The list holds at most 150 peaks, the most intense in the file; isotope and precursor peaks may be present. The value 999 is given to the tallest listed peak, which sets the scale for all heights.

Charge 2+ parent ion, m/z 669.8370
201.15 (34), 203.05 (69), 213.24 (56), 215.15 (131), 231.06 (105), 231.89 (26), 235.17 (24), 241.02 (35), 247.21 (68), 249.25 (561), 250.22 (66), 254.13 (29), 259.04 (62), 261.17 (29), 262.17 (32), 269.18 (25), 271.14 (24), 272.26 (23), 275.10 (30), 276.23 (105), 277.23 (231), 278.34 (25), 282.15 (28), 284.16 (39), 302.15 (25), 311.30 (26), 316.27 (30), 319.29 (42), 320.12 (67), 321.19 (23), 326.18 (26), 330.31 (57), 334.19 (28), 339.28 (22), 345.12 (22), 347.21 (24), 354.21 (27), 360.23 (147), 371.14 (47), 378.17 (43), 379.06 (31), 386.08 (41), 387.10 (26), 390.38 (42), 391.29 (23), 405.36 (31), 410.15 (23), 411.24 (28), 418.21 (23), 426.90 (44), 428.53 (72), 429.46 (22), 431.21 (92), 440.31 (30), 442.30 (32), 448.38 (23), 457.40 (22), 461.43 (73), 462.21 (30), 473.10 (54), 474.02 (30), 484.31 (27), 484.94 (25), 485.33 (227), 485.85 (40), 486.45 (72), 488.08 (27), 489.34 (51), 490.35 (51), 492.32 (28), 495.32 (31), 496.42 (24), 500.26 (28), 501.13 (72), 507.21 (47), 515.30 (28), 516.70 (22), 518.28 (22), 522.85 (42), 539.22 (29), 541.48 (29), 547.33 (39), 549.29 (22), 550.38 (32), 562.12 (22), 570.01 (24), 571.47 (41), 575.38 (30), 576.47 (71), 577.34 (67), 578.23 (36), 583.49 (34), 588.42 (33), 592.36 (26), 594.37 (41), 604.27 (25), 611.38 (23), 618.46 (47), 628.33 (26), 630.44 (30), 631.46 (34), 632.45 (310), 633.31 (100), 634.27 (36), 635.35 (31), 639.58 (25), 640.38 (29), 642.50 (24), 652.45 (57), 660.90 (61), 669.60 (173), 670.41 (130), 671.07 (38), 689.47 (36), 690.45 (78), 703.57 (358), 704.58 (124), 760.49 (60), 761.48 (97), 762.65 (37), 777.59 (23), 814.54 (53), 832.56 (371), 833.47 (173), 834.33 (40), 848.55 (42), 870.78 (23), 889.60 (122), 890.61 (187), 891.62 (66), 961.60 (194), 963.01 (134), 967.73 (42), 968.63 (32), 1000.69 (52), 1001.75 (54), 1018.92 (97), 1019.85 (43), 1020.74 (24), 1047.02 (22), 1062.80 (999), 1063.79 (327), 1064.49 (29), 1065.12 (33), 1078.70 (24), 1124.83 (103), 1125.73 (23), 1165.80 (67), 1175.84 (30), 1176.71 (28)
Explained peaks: 215.15 = y2 | 485.33 = y5 | 632.45 = y6 | 703.57 = y7 | 832.56 = y8 | 961.60 = y9 | 1062.80 = y10 | 277.23 = b2 | 1124.83 = b10 | 360.23 = b3-H2O | 489.34 = b4-H2O | 618.46 = b5-H2O | 689.47 = b6-H2O | 249.25 = a2 | 633.31 = y6 M+1 | 704.58 = y7 M+1 | 833.47 = y8 M+1 | 1063.79 = y10 M+1 | 1125.73 = b10 M+1
Match: YITEEAFGGRPV [very high]
PTMs: none; Elemental formula: C61H91N15O19; Monoisotopic mass: 1337.6616 Da; Mass error: -1.6 ppm; Explained intensity: 44%; Backbone bonds with an ion: 7 of 11; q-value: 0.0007; Precursor neutral mass: 1337.659 Da

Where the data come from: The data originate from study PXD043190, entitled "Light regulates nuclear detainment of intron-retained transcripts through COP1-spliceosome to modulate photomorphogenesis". This one is from Arabidopsis thaliana. Sample conditions: genotype: DCS4 overexpression (Flag tag); treatment: immunoprecipitation bait DCS4 (Flag tag). The protein sample was treated with trypsin for digestion. MS2 spectra: HCD, acquired on Orbitrap Fusion. Fragment m/z values are accurate only to about 0.5.